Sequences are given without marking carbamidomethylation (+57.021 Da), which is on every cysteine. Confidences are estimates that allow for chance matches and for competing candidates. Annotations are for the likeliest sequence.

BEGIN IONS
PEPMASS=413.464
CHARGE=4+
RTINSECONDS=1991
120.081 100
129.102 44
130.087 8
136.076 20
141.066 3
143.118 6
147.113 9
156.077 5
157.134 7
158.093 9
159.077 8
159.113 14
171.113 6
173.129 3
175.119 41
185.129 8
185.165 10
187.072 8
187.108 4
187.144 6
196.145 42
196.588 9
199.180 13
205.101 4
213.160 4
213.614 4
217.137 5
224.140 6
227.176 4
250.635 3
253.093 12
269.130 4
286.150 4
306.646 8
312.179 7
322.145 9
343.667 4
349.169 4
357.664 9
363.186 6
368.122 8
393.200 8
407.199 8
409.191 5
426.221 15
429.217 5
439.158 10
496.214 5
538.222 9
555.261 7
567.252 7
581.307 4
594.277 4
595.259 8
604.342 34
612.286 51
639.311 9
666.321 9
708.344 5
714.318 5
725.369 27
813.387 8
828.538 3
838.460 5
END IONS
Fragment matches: 120.081 -> imm F; 143.118 -> int(AV-CO); 158.093 -> y1-NH3; 159.077 -> int(DA-CO); 171.113 -> int(AV); 175.119 -> y1; 185.165 -> int(VI-CO); 187.072 -> int(DA); 199.180 -> int(IL-CO); 205.101 -> y3-NH3++; 213.160 -> int(VI); 213.614 -> y3++; 227.176 -> int(IL); 253.093 -> int(DH); 269.130 -> y4-H2O++; 306.646 -> y5++; 312.179 -> y2; 322.145 -> b5++; 357.664 -> b6++; 363.186 -> y6++; 368.122 -> int(DHD); 407.199 -> b7++; 409.191 -> y3-NH3; 426.221 -> y3; 439.158 -> int(DHDA); 496.214 -> int(KDHD); 555.261 -> y4; 594.277 -> y5-H2O; 595.259 -> y5-NH3; 612.286 -> y5; 708.344 -> y6-NH3; 714.318 -> b6; 725.369 -> y6; 813.387 -> b7; 838.460 -> y7
Best candidate: FKDHDAVILGENHR (98%)
Modifications: none; Chemical formula: C72H111N23O22; Monoisotopic mass: 1649.8274 Da; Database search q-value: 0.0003; Order taken from the database: F1-D5

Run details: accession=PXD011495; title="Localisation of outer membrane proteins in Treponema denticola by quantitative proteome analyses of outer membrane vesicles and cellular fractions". Sample: Treponema denticola ATCC 35405. Recorded for this sample: strain: ATCC 35405. Proteolytic enzyme: trypsin. The peptide ions were fragmented by HCD; the mass spectrometer was Q Exactive.